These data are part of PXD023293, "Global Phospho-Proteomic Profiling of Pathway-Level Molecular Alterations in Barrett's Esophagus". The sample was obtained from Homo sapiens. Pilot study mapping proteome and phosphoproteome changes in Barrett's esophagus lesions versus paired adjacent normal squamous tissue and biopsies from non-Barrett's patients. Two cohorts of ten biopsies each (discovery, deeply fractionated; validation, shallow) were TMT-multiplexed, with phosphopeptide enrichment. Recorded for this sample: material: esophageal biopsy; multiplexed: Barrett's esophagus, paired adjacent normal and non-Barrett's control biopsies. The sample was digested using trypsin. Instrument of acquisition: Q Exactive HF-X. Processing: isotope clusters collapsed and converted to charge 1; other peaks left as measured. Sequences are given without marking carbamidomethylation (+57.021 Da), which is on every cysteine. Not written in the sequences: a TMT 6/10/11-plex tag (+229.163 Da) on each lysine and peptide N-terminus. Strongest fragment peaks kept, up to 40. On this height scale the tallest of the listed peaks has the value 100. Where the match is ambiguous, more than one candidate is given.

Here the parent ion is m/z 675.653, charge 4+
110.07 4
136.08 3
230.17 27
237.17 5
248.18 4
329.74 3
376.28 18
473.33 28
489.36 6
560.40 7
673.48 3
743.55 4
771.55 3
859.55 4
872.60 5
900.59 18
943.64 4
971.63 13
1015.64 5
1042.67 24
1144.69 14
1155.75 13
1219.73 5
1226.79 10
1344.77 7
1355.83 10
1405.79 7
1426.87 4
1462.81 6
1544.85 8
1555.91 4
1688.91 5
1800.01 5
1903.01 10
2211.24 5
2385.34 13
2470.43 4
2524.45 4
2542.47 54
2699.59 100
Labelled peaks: {"376.28": "y1 +K", "489.36": "y2 +L", "560.40": "y3 +A", "673.48": "y4 +L", "859.55": "y6 +GE", "1015.64": "y7 +R", "1144.69": "y8 +E", "1344.77": "y10 +AE", "1544.85": "y12 +AE", "1800.01": "y15 +AAI", "329.74": "b2 2+ +AK", "771.55": "b3 +L", "900.59": "b4 +E", "971.63": "b5 +A", "1042.67": "b6 +A", "1155.75": "b7 +I", "1226.79": "b8 +A", "1355.83": "b9 +E", "1426.87": "b10 +A", "1555.91": "b11 +E", "2211.24": "b17", "743.55": "a3", "872.60": "a4", "943.64": "a5", "2699.59": "precursor", "230.17": "whole tag"}
Best match: AKLEAAIAEAEERGELALK (confident)
Formula: C111[13C]12H210N27[15N]3O36 | Bond coverage: 16 of 18 | Species: Homo sapiens | Observed mass: 2698.583 Da | Stretches of unproven order: A1-K2, G14-E15